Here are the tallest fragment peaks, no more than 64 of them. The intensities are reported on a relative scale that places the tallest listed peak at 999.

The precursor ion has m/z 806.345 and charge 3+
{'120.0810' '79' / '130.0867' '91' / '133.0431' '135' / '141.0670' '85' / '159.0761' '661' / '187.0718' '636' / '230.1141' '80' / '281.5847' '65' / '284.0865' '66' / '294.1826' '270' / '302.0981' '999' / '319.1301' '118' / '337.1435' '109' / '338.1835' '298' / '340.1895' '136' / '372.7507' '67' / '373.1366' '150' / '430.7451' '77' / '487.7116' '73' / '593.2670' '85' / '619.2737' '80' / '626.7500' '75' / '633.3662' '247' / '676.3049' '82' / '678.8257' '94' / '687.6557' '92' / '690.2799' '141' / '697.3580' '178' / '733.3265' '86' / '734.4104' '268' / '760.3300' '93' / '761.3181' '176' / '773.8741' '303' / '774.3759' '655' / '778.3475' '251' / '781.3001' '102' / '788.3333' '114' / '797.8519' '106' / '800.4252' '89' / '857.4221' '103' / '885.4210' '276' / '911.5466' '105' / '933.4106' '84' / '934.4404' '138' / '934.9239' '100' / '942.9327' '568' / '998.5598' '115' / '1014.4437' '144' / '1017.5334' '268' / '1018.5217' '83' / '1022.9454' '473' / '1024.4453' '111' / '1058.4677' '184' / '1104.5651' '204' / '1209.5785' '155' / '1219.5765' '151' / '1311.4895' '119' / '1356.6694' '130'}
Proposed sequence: DADAC[Carbamidomethyl]N[Deamidated]GGGIEHDSPADTPLEFK, very high
Modified residues: carbamidomethylation on C5 and deamidation on N6
Monoisotopic mass: 2416.0125 Da
Explained intensity: 57%
Source protein: DNA, SC005 (AO090005001484, Q2UPW2)
Protein positions: 320-342
Taxon: Aspergillus oryzae
Measured neutral mass: 2416.013 Da
What each peak is:
{'120.0810' '79' (immonium F) / '130.0867' '91' (y1-NH3) / '133.0431' '135' (immonium C(cam)) / '141.0670' '85' (unassigned) / '159.0761' '661' (a2) / '187.0718' '636' (b2) / '230.1141' '80' (unassigned) / '281.5847' '65' (unassigned) / '284.0865' '66' (b3-H2O) / '294.1826' '270' (y2) / '302.0981' '999' (b3) / '319.1301' '118' (unassigned) / '337.1435' '109' (unassigned) / '338.1835' '298' (unassigned) / '340.1895' '136' (int PLE) / '372.7507' '67' (unassigned) / '373.1366' '150' (b4) / '430.7451' '77' (unassigned) / '487.7116' '73' (unassigned) / '593.2670' '85' (unassigned) / '619.2737' '80' (unassigned) / '626.7500' '75' (unassigned) / '633.3662' '247' (y5) / '676.3049' '82' (unassigned) / '678.8257' '94' (y12++) / '687.6557' '92' (unassigned) / '690.2799' '141' (unassigned) / '697.3580' '178' (unassigned) / '733.3265' '86' (unassigned) / '734.4104' '268' (y6) / '760.3300' '93' (unassigned) / '761.3181' '176' (unassigned) / '773.8741' '303' (unassigned) / '774.3759' '655' (unassigned) / '778.3475' '251' (unassigned) / '781.3001' '102' (unassigned) / '788.3333' '114' (unassigned) / '797.8519' '106' (unassigned) / '800.4252' '89' (unassigned) / '857.4221' '103' (unassigned) / '885.4210' '276' (y17++) / '911.5466' '105' (unassigned) / '933.4106' '84' (unassigned) / '934.4404' '138' (unassigned) / '934.9239' '100' (unassigned) / '942.9327' '568' (y18++) / '998.5598' '115' (unassigned) / '1014.4437' '144' (y19-NH3++) / '1017.5334' '268' (y9) / '1018.5217' '83' (unassigned) / '1022.9454' '473' (y19++) / '1024.4453' '111' (unassigned) / '1058.4677' '184' (y20++) / '1104.5651' '204' (y10) / '1209.5785' '155' (unassigned) / '1219.5765' '151' (y11) / '1311.4895' '119' (unassigned) / '1356.6694' '130' (y12)}

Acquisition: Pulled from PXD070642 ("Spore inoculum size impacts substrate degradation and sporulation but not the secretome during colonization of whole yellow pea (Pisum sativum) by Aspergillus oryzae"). Species listed for the study: Lathyrus oleraceus and Aspergillus oryzae RIB40. Experimental condition: material: aqueous extract of colonized pea; time: 7 days; medium: whole yellow pea (solid-state fermentation). The sample was digested using trypsin. The spectra were recorded on Orbitrap Exploris 480.